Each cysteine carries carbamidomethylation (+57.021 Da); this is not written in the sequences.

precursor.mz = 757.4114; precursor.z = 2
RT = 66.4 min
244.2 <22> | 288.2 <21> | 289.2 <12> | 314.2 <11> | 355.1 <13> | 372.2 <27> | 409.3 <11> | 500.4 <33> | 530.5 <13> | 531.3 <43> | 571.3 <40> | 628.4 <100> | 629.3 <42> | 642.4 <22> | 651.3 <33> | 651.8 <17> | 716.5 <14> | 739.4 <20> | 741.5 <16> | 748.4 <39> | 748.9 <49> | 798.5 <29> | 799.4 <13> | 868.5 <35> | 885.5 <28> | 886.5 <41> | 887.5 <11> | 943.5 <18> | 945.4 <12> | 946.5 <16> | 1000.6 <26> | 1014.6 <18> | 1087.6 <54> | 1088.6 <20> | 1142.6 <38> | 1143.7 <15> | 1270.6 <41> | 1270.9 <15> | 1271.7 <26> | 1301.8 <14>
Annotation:
| m/z | ion |
|---|---|
| 244.2 | y2 |
| 314.2 | b3 |
| 372.2 | y3 |
| 409.3 | b4-H2O |
| 500.4 | y4 |
| 571.3 | y5 |
| 628.4 | y6 |
| 642.4 | y13-H2O^2 |
| 651.3 | y13^2 |
| 716.5 | b7 |
| 741.5 | y7 |
| 748.4 | parent-H2O^2 |
| 798.5 | y8 |
| 799.4 | y8 isotope |
| 868.5 | b9-H2O |
| 885.5 | y9 |
| 886.5 | b9 |
| 887.5 | b9 isotope |
| 943.5 | b10 |
| 1000.6 | y10 |
| 1014.6 | b11 |
| 1087.6 | y11 |
| 1088.6 | y11 isotope |
| 1142.6 | b12 |
| 1143.7 | b12 isotope |
| 1270.6 | b13 |
| 1301.8 | y13 |
Best hit: IVTLSDSGLGAQQPK
Confidence: 0.99
Alternatives: none
Calculated monoisotopic mass: 1512.8148 Da
Bond coverage: 12 of 14
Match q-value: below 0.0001
Species: Prymnesium parvum
Order not fixed by the main ion series: I1-V2, P14-K15

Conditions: Organism(s): Prymnesium parvum. The sample: strain: 12B1; material: lyophilized cell pellet; extract: tryptic peptides (urea/SDS lysate). Protein digestion was performed with trypsin. Spectra from Orbitrap Fusion, fragmentation method CID. Fragments were measured at unit resolution, so match them within 0.5 m/z.